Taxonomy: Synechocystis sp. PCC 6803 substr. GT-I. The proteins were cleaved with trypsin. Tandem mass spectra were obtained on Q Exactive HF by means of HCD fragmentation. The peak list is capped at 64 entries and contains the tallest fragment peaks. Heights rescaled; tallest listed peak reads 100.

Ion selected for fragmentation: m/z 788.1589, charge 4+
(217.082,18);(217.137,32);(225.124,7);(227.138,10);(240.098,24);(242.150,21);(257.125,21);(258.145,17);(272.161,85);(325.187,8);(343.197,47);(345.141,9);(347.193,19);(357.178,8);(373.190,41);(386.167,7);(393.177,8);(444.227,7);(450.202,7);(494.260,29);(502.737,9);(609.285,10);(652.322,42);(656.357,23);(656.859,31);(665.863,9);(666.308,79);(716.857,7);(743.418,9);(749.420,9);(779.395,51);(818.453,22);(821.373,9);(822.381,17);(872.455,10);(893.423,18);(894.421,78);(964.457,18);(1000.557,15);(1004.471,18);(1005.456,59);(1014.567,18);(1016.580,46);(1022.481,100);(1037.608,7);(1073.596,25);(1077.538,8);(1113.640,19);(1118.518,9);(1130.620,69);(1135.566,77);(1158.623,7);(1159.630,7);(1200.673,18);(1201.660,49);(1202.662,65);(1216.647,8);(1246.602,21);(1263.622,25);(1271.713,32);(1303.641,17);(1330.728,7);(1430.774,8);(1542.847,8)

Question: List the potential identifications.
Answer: SAIAYGVRPVVGTTGLSEQQIQDLGDFAEK [99%]

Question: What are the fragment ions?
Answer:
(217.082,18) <int. SE>;(217.137,32) <?>;(225.124,7) <?>;(227.138,10) <?>;(240.098,24) <?>;(242.150,21) <int. QI>;(257.125,21) <int. QQ>;(258.145,17) <y2-H2O>;(272.161,85) <b3>;(325.187,8) <b4-H2O>;(343.197,47) <b4>;(345.141,9) <int. SEQ>;(347.193,19) <y3>;(357.178,8) <int. IQD>;(373.190,41) <?>;(386.167,7) <int. EQQ>;(393.177,8) <?>;(444.227,7) <?>;(450.202,7) <?>;(494.260,29) <y4>;(502.737,9) <y9-H2O(2+)>;(609.285,10) <y5>;(652.322,42) <?>;(656.357,23) <?>;(656.859,31) <?>;(665.863,9) <?>;(666.308,79) <y6>;(716.857,7) <?>;(743.418,9) <?>;(749.420,9) <?>;(779.395,51) <y7>;(818.453,22) <b8>;(821.373,9) <?>;(822.381,17) <?>;(872.455,10) <?>;(893.423,18) <?>;(894.421,78) <y8>;(964.457,18) <?>;(1000.557,15) <?>;(1004.471,18) <y9-H2O>;(1005.456,59) <y9-NH3>;(1014.567,18) <b10>;(1016.580,46) <?>;(1022.481,100) <y9>;(1037.608,7) <?>;(1073.596,25) <?>;(1077.538,8) <?>;(1113.640,19) <b11>;(1118.518,9) <?>;(1130.620,69) <?>;(1135.566,77) <y10>;(1158.623,7) <?>;(1159.630,7) <?>;(1200.673,18) <?>;(1201.660,49) <?>;(1202.662,65) <?>;(1216.647,8) <?>;(1246.602,21) <y11-NH3>;(1263.622,25) <y11>;(1271.713,32) <b13>;(1303.641,17) <?>;(1330.728,7) <?>;(1430.774,8) <?>;(1542.847,8) <?>
Further peaks fit a co-eluting peptide: MLQAGGPGLLFENVK (2+, m/z 787.42): 373.190: b3, 444.227: b4, 749.420: y6, 1016.580: y9, 1073.596: y10, 1130.620: y11, 1201.660: y12